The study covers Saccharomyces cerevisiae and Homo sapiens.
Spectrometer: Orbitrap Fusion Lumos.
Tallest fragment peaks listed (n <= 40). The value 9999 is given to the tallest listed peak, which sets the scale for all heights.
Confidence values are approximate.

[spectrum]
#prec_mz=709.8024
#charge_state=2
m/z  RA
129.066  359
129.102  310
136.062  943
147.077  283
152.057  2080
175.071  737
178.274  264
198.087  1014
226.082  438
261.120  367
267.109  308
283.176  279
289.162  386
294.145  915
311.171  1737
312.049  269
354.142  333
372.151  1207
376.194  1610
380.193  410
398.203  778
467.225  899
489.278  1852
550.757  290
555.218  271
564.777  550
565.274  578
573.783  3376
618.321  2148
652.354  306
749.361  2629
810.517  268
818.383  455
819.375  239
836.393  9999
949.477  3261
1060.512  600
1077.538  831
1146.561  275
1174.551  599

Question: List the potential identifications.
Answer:
1. SSS[+79.9663]QLSMELSNR: good, 95%

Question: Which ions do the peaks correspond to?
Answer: y2 289.162, y3 376.194, y4 489.278, y5 618.321, y6 749.361, y7 836.393, y8 949.477, y9 1077.538, b2 175.071, y7-H2O 818.383, y9-NH3 1060.512, y10-H3PO4 1146.561, y10-H3PO4(2+) 573.783, b4-H3PO4 372.151, a2 147.077, y7-H2O M+1 819.375